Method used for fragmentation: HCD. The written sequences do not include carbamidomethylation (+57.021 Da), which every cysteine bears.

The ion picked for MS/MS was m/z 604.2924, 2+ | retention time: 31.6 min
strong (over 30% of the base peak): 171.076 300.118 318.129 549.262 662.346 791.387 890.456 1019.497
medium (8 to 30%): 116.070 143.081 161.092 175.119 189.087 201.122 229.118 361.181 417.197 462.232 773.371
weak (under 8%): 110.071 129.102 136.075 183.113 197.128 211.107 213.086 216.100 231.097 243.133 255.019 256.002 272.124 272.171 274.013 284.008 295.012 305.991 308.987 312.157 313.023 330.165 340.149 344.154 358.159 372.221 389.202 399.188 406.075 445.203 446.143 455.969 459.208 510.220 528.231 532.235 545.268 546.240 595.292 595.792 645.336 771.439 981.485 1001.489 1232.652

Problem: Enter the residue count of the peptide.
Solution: Length: 11 residues.

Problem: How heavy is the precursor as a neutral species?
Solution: The expression (m/z − 1.00728) × 2 evaluates to 1206.570 Da.

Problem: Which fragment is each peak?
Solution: 175.119 is y1, 361.181 is y3, 462.232 is y4, 549.262 is y5, 662.346 is y6, 791.387 is y7, 890.456 is y8, 1019.497 is y9, 189.087 is b2, 318.129 is b3, 417.197 is b4, 546.240 is b5, 344.154 is y3-NH3, 445.203 is y4-NH3, 532.235 is y5-NH3, 773.371 is y7-H2O, 1001.489 is y9-H2O, 171.076 is b2-H2O, 300.118 is b3-H2O, 399.188 is b4-H2O, 528.231 is b5-H2O, 161.092 is a2, 389.202 is a4, 595.292 is precursor-H2O^2, 183.113 is int. IS-H2O, 201.122 is int. IS, 211.107 is int. EV-H2O, 213.086 is int. TE-H2O, 229.118 is int. EV, 231.097 is int. TE, 243.133 is int. EI, 312.157 is int. TEV-H2O, 330.165 is int. TEV, 340.149 is int. EVE-H2O, 358.159 is int. EVE, 459.208 is int. TEVE, 595.792 is precursor-H2O^2 13C

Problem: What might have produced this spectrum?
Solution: {"STEVEISTGER": "99%"}

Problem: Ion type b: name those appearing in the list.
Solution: b2, b3, b4 and b5.